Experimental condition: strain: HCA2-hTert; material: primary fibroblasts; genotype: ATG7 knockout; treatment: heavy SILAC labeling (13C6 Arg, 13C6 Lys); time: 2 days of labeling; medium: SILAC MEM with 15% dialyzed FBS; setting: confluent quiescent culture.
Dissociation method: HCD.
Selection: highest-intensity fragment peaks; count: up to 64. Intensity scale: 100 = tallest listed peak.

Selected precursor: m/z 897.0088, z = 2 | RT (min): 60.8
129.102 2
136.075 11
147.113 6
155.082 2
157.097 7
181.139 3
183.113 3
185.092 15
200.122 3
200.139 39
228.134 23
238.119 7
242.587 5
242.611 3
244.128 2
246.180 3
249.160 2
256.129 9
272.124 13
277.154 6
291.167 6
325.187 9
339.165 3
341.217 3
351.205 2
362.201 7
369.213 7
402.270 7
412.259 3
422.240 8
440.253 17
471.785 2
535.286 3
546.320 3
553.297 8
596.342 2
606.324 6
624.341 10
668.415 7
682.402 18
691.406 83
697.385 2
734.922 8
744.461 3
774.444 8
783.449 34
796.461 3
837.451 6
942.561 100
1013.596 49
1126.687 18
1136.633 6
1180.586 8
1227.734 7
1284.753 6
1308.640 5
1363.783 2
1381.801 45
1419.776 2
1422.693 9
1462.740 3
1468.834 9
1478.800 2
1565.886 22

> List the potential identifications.
1) NLPSPGTLAPTTLQGVVK [near certain]

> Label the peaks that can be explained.
  942.561 y9+
  691.406 y14++
  1013.596 y10+
  1381.801 y14+
  200.139 a2+
  783.449 y16++
  228.134 b2+
  1565.886 y16+
  1126.687 y11+
  682.402 y14-H2O++
  440.253 int PGTLA
  185.092 int PS
  325.187 b3+
  256.129 int PGT
  1468.834 y15+
  774.444 y16-H2O++
  734.922 y15++
  553.297 int PSPGTL
  238.119 int PGT-H2O
  1227.734 y12+
  369.213 int PGTL
  402.270 y4+
  157.097 int GV
  1284.753 y13+
  147.113 y1+
  246.180 y2+
  339.165 int PSPG
  744.461 y7+
  129.102 y1-H2O+
  155.082 int PG
  471.785 y9++
  1363.783 y14-H2O+

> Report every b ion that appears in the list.
b2 and b3.

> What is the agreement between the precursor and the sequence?
Error -3.6 ppm vs. calculated m/z 897.0120.

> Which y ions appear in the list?
y1, y2, y4, y7, y9, y10, y11, y12, y13, y14, y15 and y16.